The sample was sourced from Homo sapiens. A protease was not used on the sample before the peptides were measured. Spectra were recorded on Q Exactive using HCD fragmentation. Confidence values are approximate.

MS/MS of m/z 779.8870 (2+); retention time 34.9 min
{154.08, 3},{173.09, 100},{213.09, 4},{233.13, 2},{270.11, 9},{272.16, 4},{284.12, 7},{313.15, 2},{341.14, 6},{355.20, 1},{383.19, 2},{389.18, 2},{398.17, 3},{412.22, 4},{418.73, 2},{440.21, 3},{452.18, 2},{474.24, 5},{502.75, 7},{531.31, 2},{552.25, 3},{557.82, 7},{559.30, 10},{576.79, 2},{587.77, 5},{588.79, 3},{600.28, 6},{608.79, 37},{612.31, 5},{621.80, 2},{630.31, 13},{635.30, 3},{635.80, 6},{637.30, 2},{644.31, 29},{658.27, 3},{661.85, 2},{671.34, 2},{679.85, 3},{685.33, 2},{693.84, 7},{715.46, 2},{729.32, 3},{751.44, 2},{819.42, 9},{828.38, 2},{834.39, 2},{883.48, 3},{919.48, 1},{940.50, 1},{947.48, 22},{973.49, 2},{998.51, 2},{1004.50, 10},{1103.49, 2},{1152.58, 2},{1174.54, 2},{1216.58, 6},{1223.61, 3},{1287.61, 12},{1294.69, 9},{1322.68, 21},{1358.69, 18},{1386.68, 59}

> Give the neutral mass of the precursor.
It is 1557.759 Da, since (m/z − 1.00728) × 2 gives that value.

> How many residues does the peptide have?
15 residues long.

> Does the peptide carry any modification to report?
Yes, the peptide bears oxidation on M4.

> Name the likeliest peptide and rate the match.
IARM(+15.99)APYQGPDAVPG
How sure: 99%

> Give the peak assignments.
y2 173.09
y3 272.16
b5 559.30
b7 819.42
b8 947.48
b8^2+ 474.24
b9 1004.50
b9^2+ 502.75
b11 1216.58
b11^2+ 608.79
b12 1287.61
b12^2+ 644.31
b13 1386.68
b13^2+ 693.84
y5-H2O 440.21
b8-CH4SO 883.48
b9-CH4SO 940.50
b11-CH4SO 1152.58
b11-NH3^2+ 600.28
b12-CH4SO 1223.61
b12-H2O^2+ 635.30
b12-NH3^2+ 635.80
b13-CH4SO 1322.68
b13-NH3^2+ 685.33
a5 531.31
a8 919.48
a13 1358.69
internal PD 213.09
internal GPD 270.11
internal PDA 284.12
internal GPDA 341.14
internal PDAV 383.19
internal PYQ 389.18
internal QGPD 398.17

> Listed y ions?
y2 and y3.

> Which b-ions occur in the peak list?
b5, b7, b8, b9, b11, b12 and b13.

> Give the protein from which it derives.
Alpha-actinin-4 (ACTN4, O43707), residues 880 to 894.